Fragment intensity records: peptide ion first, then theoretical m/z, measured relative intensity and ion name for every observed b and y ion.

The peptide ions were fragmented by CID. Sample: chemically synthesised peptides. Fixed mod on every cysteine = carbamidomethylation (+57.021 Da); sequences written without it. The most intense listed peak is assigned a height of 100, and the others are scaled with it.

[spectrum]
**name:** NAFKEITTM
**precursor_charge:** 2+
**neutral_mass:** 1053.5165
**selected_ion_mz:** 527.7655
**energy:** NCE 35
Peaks
150.058 : 3.5 <y1>
186.087 : 20.6 <b2>
231.129 : 0.2 <b4(2+)>
251.106 : 39.3 <y2>
333.156 : 27.9 <b3>
352.154 : 31.9 <y3>
352.192 : 31.9 <b6(2+)>
361.691 : 0.3 <y6(2+)>
402.716 : 1.9 <b7(2+)>
435.225 : 14.7 <y7(2+)>
453.240 : 15.7 <b8(2+)>
461.251 : 4.1 <b4>
465.238 : 3.9 <y4>
470.744 : 7.2 <y8(2+)>
590.293 : 4.9 <b5>
594.280 : 7.8 <y5>
703.377 : 57.8 <b6>
722.375 : 45.2 <y6>
804.425 : 55.0 <b7>
869.444 : 100.0 <y7>
905.473 : 48.2 <b8>
940.481 : 1.8 <y8>

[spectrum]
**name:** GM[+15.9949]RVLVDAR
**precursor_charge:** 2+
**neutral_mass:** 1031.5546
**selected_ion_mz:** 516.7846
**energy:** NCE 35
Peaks
175.119 : 3.8 <y1>
205.064 : 0.2 <b2>
246.156 : 86.2 <y2>
287.163 : 0.1 <b5(2+)>
287.171 : 0.1 <y5(2+)>
361.165 : 1.2 <b3>
361.183 : 1.2 <y3>
394.210 : 0.3 <b7(2+)>
414.756 : 0.4 <y7(2+)>
429.729 : 0.6 <b8(2+)>
460.234 : 1.1 <b4>
460.251 : 1.1 <y4>
488.274 : 2.3 <y8(2+)>
573.318 : 0.9 <b5>
573.336 : 0.9 <y5>
672.386 : 2.2 <b6>
672.404 : 2.2 <y6>
787.413 : 100.0 <b7>
828.505 : 0.1 <y7>
858.450 : 1.4 <b8>
975.540 : 0.1 <y8>

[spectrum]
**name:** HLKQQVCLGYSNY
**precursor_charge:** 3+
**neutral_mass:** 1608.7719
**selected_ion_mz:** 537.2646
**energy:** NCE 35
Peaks
182.081 : 6.3 <y1>
190.126 : 0.1 <b3(2+)>
251.150 : 2.0 <b2>
254.156 : 0.8 <b4(2+)>
296.124 : 4.6 <y2>
318.185 : 0.8 <b5(2+)>
367.719 : 2.5 <b6(2+)>
379.245 : 0.8 <b3>
383.156 : 6.6 <y3>
504.276 : 9.4 <b8(2+)>
507.304 : 5.7 <b4>
603.241 : 1.7 <y5>
614.319 : 58.9 <b10(2+)>
635.362 : 2.6 <b5>
657.835 : 23.3 <b11(2+)>
680.322 : 0.7 <y11(2+)>
714.856 : 100.0 <b12(2+)>
716.325 : 56.1 <y6>
734.431 : 1.7 <b6>
876.356 : 0.7 <y7>
894.461 : 0.7 <b7>
975.424 : 0.6 <y8>
1007.545 : 0.1 <b8>
1064.567 : 0.1 <b9>

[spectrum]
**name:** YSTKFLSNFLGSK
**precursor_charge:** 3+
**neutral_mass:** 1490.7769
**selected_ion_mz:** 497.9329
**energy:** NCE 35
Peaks
146.087 : 0.1 <y3(2+)>
147.113 : 1.0 <y1>
202.629 : 1.7 <y4(2+)>
234.145 : 3.3 <y2>
251.103 : 14.1 <b2>
276.163 : 2.0 <y5(2+)>
291.166 : 18.0 <y3>
314.160 : 1.0 <b5(2+)>
333.184 : 4.5 <y6(2+)>
370.703 : 3.7 <b6(2+)>
376.701 : 6.6 <y7(2+)>
404.250 : 25.2 <y4>
414.219 : 5.6 <b7(2+)>
433.243 : 4.2 <y8(2+)>
471.240 : 5.4 <b8(2+)>
480.245 : 60.6 <b4>
506.777 : 1.6 <y9(2+)>
544.774 : 5.9 <b9(2+)>
551.319 : 18.2 <y5>
570.824 : 6.6 <y10(2+)>
601.316 : 1.7 <b10(2+)>
621.348 : 65.2 <y11(2+)>
627.314 : 4.7 <b5>
629.827 : 3.2 <b11(2+)>
665.362 : 100.0 <y6>
673.343 : 4.1 <b12(2+)>
740.398 : 5.2 <b6>
752.394 : 14.2 <y7>
827.430 : 3.0 <b7>
865.478 : 2.6 <y8>
941.473 : 3.6 <b8>
1012.546 : 3.5 <y9>
1088.541 : 1.6 <b9>
1140.641 : 0.1 <y10>

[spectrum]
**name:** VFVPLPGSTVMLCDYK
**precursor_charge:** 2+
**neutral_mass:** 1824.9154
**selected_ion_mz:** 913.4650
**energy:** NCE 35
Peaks
310.176 : 2.0 <y2>
346.213 : 2.9 <b3>
425.203 : 0.7 <y3>
443.265 : 0.5 <b4>
556.349 : 6.7 <b5>
585.234 : 1.6 <y4>
587.268 : 0.1 <y10(2+)>
635.794 : 29.8 <y11(2+)>
653.402 : 0.2 <b6>
692.336 : 0.8 <y12(2+)>
698.318 : 1.8 <y5>
710.424 : 0.7 <b7>
740.862 : 100.0 <y13(2+)>
790.397 : 11.6 <y14(2+)>
797.456 : 0.3 <b8>
829.358 : 2.8 <y6>
898.503 : 1.9 <b9>
928.427 : 1.8 <y7>
997.572 : 1.1 <b10>
1029.474 : 1.2 <y8>
1116.506 : 0.9 <y9>
1128.612 : 0.8 <b11>
1173.528 : 1.2 <y10>
1241.696 : 1.1 <b12>
1270.581 : 37.4 <y11>
1383.665 : 1.6 <y12>
1401.727 : 1.6 <b13>
1480.717 : 33.1 <y13>
1516.754 : 0.6 <b14>
1579.786 : 1.1 <y14>
1679.817 : 0.9 <b15>

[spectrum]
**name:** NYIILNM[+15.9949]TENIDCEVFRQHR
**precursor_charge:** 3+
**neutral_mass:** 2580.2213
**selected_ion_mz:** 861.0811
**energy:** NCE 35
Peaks
278.114 : 5.3 <b2>
312.178 : 0.4 <y2>
372.207 : 1.3 <y5(2+)>
391.198 : 25.3 <b3>
421.741 : 1.2 <y6(2+)>
440.236 : 0.6 <y3>
486.262 : 1.0 <y7(2+)>
504.282 : 11.5 <b4>
566.277 : 5.1 <y8(2+)>
596.338 : 0.7 <y4>
617.366 : 4.2 <b5>
623.791 : 2.3 <y9(2+)>
680.333 : 1.4 <y10(2+)>
731.409 : 5.8 <b6>
743.406 : 0.8 <y5>
801.876 : 4.6 <y12(2+)>
842.474 : 0.7 <y6>
852.400 : 17.9 <y13(2+)>
878.444 : 1.5 <b7>
925.917 : 12.1 <y14(2+)>
979.492 : 1.2 <b8>
1039.481 : 64.7 <y16(2+)>
1071.503 : 0.6 <b17(2+)>
1096.023 : 100.0 <y17(2+)>
1108.534 : 0.5 <b9>
1131.548 : 1.4 <y8>
1135.533 : 1.1 <b18(2+)>
1204.062 : 0.8 <b19(2+)>
1222.577 : 0.6 <b10>
1234.096 : 0.4 <y19(2+)>
1246.575 : 1.0 <y9>
1335.661 : 1.3 <b11>
1359.659 : 0.1 <y10>
1450.688 : 0.9 <b12>
1838.830 : 0.1 <b15>

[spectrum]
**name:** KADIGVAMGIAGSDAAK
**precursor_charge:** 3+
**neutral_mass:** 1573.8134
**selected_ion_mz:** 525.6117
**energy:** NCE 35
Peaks
158.087 : 0.3 <b3(2+)>
200.139 : 0.4 <b2>
214.629 : 0.1 <b4(2+)>
218.150 : 0.6 <y2>
243.140 : 0.4 <b5(2+)>
246.127 : 0.2 <y5(2+)>
289.187 : 0.5 <y3>
310.156 : 3.5 <y7(2+)>
315.166 : 0.5 <b3>
328.192 : 1.3 <b7(2+)>
366.698 : 2.5 <y8(2+)>
393.713 : 1.8 <b8(2+)>
395.209 : 2.6 <y9(2+)>
404.214 : 2.8 <y4>
422.223 : 3.7 <b9(2+)>
428.250 : 1.1 <b4>
460.729 : 3.9 <y10(2+)>
478.765 : 23.7 <b10(2+)>
485.272 : 0.9 <b5>
491.246 : 4.5 <y5>
496.247 : 1.9 <y11(2+)>
514.284 : 100.0 <b11(2+)>
542.795 : 6.3 <b12(2+)>
548.267 : 44.9 <y6>
574.292 : 0.7 <y13(2+)>
584.340 : 1.4 <b6>
586.311 : 5.5 <b13(2+)>
619.305 : 21.4 <y7>
630.834 : 0.5 <y14(2+)>
643.824 : 2.9 <b14(2+)>
655.377 : 2.8 <b7>
679.343 : 3.3 <b15(2+)>
688.348 : 1.0 <y15(2+)>
714.861 : 8.2 <b16(2+)>
723.867 : 2.2 <y16(2+)>
732.389 : 2.0 <y8>
786.418 : 2.3 <b8>
789.410 : 3.1 <y9>
843.439 : 5.3 <b9>
920.451 : 0.2 <y10>
956.523 : 2.5 <b10>
991.488 : 0.1 <y11>
1027.560 : 0.1 <b11>
1090.556 : 0.1 <y12>
1286.641 : 0.1 <b14>

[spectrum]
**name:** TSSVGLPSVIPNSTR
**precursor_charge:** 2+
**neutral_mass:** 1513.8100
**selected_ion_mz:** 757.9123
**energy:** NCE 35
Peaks
276.119 : 0.6 <b3>
276.167 : 0.6 <y2>
363.199 : 0.4 <y3>
375.187 : 1.0 <b4>
432.209 : 0.6 <b5>
437.243 : 0.3 <y8(2+)>
477.242 : 0.6 <y4>
485.769 : 2.0 <y9(2+)>
542.311 : 1.2 <y10(2+)>
545.293 : 12.9 <b6>
570.822 : 0.6 <y11(2+)>
574.294 : 34.9 <y5>
620.356 : 2.6 <y12(2+)>
642.346 : 0.8 <b7>
663.872 : 1.9 <y13(2+)>
687.378 : 13.5 <y6>
707.388 : 0.6 <y14(2+)>
729.378 : 1.9 <b8>
786.447 : 2.2 <y7>
828.446 : 4.6 <b9>
873.479 : 1.8 <y8>
941.530 : 11.9 <b10>
970.532 : 100.0 <y9>
1038.583 : 0.4 <b11>
1083.616 : 2.2 <y10>
1140.637 : 8.9 <y11>
1152.626 : 0.4 <b12>
1239.658 : 0.8 <b13>
1239.706 : 0.8 <y12>
1326.738 : 0.1 <y13>
1340.706 : 0.5 <b14>
1413.770 : 0.1 <y14>

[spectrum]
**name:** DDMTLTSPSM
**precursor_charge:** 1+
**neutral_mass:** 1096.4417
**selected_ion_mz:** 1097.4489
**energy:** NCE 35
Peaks
334.143 : 9.0 <y3>
362.102 : 0.4 <b3>
421.175 : 26.3 <y4>
463.149 : 3.1 <b4>
522.223 : 18.4 <y5>
576.233 : 14.0 <b5>
635.307 : 11.9 <y6>
677.281 : 25.1 <b6>
736.355 : 17.8 <y7>
764.313 : 100.0 <b7>
861.366 : 7.5 <b8>
867.395 : 5.3 <y8>
948.398 : 42.8 <b9>
982.422 : 15.2 <y9>

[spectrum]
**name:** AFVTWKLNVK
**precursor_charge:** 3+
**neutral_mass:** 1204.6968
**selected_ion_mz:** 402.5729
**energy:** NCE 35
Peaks
147.113 : 0.1 <y1>
219.113 : 10.6 <b2>
237.158 : 0.1 <y4(2+)>
246.181 : 0.1 <y2>
301.205 : 0.1 <y5(2+)>
318.181 : 1.4 <b3>
360.224 : 0.2 <y3>
367.205 : 0.3 <b6(2+)>
394.245 : 2.5 <y6(2+)>
419.229 : 0.3 <b4>
423.747 : 0.1 <b7(2+)>
444.769 : 8.6 <y7(2+)>
473.308 : 0.9 <y4>
480.769 : 0.1 <b8(2+)>
494.303 : 100.0 <y8(2+)>
567.837 : 14.0 <y9(2+)>
601.403 : 0.3 <y5>
605.308 : 0.1 <b5>
733.403 : 0.1 <b6>
787.482 : 0.4 <y6>
846.487 : 0.1 <b7>
888.530 : 0.1 <y7>
960.530 : 0.1 <b8>

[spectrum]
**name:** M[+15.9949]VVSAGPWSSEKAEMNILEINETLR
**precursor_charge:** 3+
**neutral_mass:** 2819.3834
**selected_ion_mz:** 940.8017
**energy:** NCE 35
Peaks
288.203 : 1.2 <y2>
316.672 : 0.5 <y5(2+)>
346.180 : 7.1 <b3>
373.214 : 2.2 <y6(2+)>
389.251 : 4.5 <y3>
433.212 : 2.6 <b4>
494.277 : 1.7 <y8(2+)>
504.249 : 5.6 <b5>
518.293 : 8.5 <y4>
550.819 : 2.7 <y9(2+)>
561.270 : 3.3 <b6>
632.336 : 34.3 <y5>
638.306 : 2.9 <b12(2+)>
658.323 : 1.9 <b7>
673.361 : 3.7 <y11(2+)>
673.824 : 3.7 <b13(2+)>
738.345 : 10.3 <b14(2+)>
745.420 : 33.5 <y6>
773.401 : 5.8 <y13(2+)>
803.866 : 8.0 <b15(2+)>
844.402 : 8.9 <b8>
860.887 : 39.5 <b16(2+)>
874.463 : 57.0 <y7>
917.429 : 100.0 <b17(2+)>
945.485 : 1.0 <y16(2+)>
973.971 : 18.4 <b18(2+)>
987.547 : 92.9 <y8>
989.002 : 39.3 <y17(2+)>
1018.466 : 4.3 <b10>
1038.492 : 28.0 <b19(2+)>
1095.035 : 14.9 <b20(2+)>
1100.631 : 15.6 <y9>
1130.568 : 26.6 <y19(2+)>
1147.509 : 7.9 <b11>
1152.056 : 9.8 <b21(2+)>
1194.597 : 21.2 <y21(2+)>
1214.674 : 17.9 <y10>
1216.577 : 14.1 <b22(2+)>
1275.604 : 6.9 <b12>
1323.643 : 15.0 <b24(2+)>
1337.181 : 11.3 <y24(2+)>
1345.714 : 14.7 <y11>
1346.641 : 9.3 <b13>
1474.757 : 2.5 <y12>
1475.683 : 5.3 <b14>
1545.794 : 1.5 <y13>
1606.724 : 3.6 <b15>
1720.767 : 0.4 <b16>
1802.932 : 0.4 <y15>
1889.964 : 0.2 <y16>
1946.935 : 0.6 <b18>

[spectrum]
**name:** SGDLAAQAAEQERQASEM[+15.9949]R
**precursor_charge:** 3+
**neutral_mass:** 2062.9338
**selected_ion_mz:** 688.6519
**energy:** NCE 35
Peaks
226.102 : 0.1 <y3(2+)>
260.088 : 10.9 <b3>
269.618 : 0.8 <y4(2+)>
305.137 : 0.3 <y5(2+)>
322.154 : 0.8 <y2>
369.166 : 0.6 <y6(2+)>
373.172 : 6.8 <b4>
444.209 : 17.2 <b5>
447.217 : 5.4 <y7(2+)>
451.197 : 0.8 <y3>
511.738 : 4.8 <y8(2+)>
515.246 : 9.3 <b6>
538.229 : 5.2 <y4>
609.266 : 2.4 <y5>
640.288 : 16.0 <y10(2+)>
643.305 : 7.1 <b7>
664.315 : 3.4 <b13(2+)>
675.807 : 12.4 <y11(2+)>
711.326 : 30.5 <y12(2+)>
714.342 : 5.8 <b8>
728.345 : 3.0 <b14(2+)>
737.325 : 2.0 <y6>
763.863 : 5.3 <b15(2+)>
775.355 : 33.9 <y13(2+)>
785.379 : 4.8 <b9>
807.379 : 1.2 <b16(2+)>
810.873 : 100.0 <y14(2+)>
846.392 : 78.0 <y15(2+)>
871.901 : 0.6 <b17(2+)>
893.426 : 1.3 <y7>
902.934 : 17.1 <y16(2+)>
914.421 : 2.9 <b10>
945.418 : 5.1 <b18(2+)>
960.447 : 7.3 <y17(2+)>
1042.480 : 2.0 <b11>
1150.527 : 0.3 <y9>
1171.523 : 1.2 <b12>
1327.624 : 0.1 <b13>
1455.682 : 0.1 <b14>